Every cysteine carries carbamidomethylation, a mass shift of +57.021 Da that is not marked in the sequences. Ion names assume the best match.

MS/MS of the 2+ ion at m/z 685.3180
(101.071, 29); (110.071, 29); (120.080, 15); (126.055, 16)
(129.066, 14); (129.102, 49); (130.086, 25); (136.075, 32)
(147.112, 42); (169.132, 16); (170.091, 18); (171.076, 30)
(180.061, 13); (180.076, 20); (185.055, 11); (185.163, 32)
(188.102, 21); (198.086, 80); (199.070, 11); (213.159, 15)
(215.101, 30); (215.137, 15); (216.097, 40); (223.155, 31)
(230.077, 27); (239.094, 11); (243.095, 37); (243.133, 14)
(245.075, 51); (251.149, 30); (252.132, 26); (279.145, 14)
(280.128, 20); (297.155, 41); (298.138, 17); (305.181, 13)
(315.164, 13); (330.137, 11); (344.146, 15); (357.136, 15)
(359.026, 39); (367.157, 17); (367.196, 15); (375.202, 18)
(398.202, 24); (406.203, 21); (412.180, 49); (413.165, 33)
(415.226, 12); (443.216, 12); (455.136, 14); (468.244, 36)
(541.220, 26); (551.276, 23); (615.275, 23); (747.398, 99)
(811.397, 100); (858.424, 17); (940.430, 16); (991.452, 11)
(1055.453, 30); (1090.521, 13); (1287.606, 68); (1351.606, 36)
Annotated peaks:
811.397  y7
747.398  y7-CH4SO
198.086  b2-H2O
245.075  internal-DE
412.180  b4-H2O
129.102  y1-H2O
147.112  y1
297.155  b3-H2O
216.097  b2
468.244  y4
413.165  b4-NH3
136.075  Imm-Y
1055.453  y9
215.101  internal-VD
101.071  a1
541.220  b5-H2O
130.086  y1-NH3
615.275  y5
551.276  y5-CH4SO
188.102  a2
406.203  y7 2+
298.138  b3-NH3
940.430  y8
344.146  internal-VDE
367.196  y3
315.164  b3
199.070  b2-NH3
What it could be:
#1 QSVDEPVM[Oxidation]TGYK (0.99)
Modified residues: oxidation on M8; Formula: C58H92N14O22S; Calculated mass: 1368.6231 Da; Error: -1.2 ppm; Explained intensity: 55%; Cleavages seen: 8 of 11; Precursor neutral mass: 1368.621 Da

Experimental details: Enzyme used for proteolysis: trypsin. What were the spectra measured on? Q Exactive. The software merged each recognised isotope cluster into one peak at charge 1.